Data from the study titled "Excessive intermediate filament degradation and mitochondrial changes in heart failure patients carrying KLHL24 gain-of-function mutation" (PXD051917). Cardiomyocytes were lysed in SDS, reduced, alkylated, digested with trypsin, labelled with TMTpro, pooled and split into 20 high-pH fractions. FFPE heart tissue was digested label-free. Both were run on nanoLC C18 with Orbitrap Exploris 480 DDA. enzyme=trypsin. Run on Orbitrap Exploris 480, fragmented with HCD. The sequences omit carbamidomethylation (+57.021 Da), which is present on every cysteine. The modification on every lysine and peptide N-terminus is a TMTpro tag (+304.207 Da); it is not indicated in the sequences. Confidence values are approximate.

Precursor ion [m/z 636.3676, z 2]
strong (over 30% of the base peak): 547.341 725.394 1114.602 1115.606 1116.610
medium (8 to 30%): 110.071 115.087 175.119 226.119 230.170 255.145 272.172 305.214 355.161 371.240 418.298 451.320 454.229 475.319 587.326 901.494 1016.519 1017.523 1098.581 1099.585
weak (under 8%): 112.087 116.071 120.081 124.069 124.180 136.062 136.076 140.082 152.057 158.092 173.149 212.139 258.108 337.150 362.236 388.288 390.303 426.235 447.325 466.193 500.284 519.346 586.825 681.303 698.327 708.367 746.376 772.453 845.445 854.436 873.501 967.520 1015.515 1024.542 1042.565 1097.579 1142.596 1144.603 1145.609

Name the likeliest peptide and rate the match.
{"LEPQEVPR": "near certain"}

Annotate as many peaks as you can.
175.119 (y1 +R) | 272.172 (y2 +P) | 371.240 (y3 +V) | 500.284 (y4 +E) | 725.394 (y6 +PQ) | 854.436 (y7 +E) | 418.298 (b1 +L) | 547.341 (b2 +E) | 772.453 (b4 +PQ) | 901.494 (b5 +E) | 158.092 (y1-NH3) | 255.145 (y2-NH3) | 708.367 (y6-NH3) | 390.303 (a1) | 519.346 (a2) | 873.501 (a5) | 337.150 (internal EPQ-H2O) | 355.161 (internal EPQ) | 454.229 (internal PQEV) | 112.087 (imm R-NH3) | 305.214 (tag ion)

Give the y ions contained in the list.
y1, y2, y3, y4, y6 and y7.

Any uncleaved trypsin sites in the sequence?
Missed sites: 0.

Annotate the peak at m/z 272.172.
The ion y2 gives the peak at m/z 272.172; it corresponds to the last 2 residues (PR), charge 1+.